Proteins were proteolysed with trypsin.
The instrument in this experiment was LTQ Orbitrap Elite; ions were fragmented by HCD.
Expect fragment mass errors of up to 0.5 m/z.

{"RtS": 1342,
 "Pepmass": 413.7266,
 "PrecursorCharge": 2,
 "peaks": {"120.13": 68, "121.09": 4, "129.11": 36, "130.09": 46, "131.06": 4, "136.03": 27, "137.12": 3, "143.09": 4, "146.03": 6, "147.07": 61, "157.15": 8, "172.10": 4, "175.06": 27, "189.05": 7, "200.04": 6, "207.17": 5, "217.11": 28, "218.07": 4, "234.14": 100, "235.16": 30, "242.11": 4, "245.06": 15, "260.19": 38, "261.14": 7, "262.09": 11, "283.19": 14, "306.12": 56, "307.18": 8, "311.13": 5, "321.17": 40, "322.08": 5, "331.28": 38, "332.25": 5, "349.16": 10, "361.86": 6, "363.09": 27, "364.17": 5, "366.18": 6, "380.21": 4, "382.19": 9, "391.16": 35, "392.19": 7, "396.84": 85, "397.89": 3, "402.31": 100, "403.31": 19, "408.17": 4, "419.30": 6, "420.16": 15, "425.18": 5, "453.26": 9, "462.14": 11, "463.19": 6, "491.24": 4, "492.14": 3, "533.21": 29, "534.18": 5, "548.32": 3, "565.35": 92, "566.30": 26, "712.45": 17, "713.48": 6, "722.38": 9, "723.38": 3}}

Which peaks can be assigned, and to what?
147.07,y1 +K
260.19,y2 +I
331.28,y3 +A
402.31,y4 +A
565.35,y5 +Y
283.19,y5²⁺
712.45,y6 +F
262.09,b2 +NF
425.18,b3 +Y
129.11,y1-H2O
130.09,y1-NH3
548.32,y5-NH3
245.06,b2-NH3
408.17,b3-NH3
234.14,a2
120.13,imm F
136.03,imm Y
403.31,y4 iso1
566.30,y5 iso1
713.48,y6 iso1

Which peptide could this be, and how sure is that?
NFYAAIK, 99%